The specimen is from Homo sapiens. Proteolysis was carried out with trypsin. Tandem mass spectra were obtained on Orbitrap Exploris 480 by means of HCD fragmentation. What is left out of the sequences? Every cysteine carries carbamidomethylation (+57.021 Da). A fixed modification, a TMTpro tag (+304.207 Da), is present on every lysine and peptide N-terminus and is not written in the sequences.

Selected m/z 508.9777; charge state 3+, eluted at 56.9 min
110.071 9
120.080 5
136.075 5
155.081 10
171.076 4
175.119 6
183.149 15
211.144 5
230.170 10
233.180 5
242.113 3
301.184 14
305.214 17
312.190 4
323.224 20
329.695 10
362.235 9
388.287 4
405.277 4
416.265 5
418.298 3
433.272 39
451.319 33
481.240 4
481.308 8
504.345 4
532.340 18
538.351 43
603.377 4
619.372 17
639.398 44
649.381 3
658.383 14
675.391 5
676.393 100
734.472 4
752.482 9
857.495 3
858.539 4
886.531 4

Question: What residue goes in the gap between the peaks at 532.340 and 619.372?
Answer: The step is 87.032; serine (S) has residue mass 87.032 and matches it.

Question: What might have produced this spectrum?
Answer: {"QVSGPLTSK": "near certain"}

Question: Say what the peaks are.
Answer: 451.319 (y1 +K), 538.351 (y2 +S), 639.398 (y3 +T), 752.482 (y4 +L), 433.272 (b1 +Q), 532.340 (b2 +V), 619.372 (b3 +S), 676.393 (b4 +G), 886.531 (b6 +PL), 734.472 (y4-H2O), 416.265 (y5-H2O²⁺), 658.383 (b4-H2O), 405.277 (a1), 504.345 (a2), 858.539 (a6), 155.081 (int(GP)), 183.149 (int(PL-CO)), 211.144 (int(PL)), 242.113 (int(SGP)), 312.190 (int(PLT)), 305.214 (intact tag)

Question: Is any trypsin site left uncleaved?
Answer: There are none.

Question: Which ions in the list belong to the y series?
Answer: y1, y2, y3 and y4.

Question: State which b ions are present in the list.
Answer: b1, b2, b3, b4 and b6.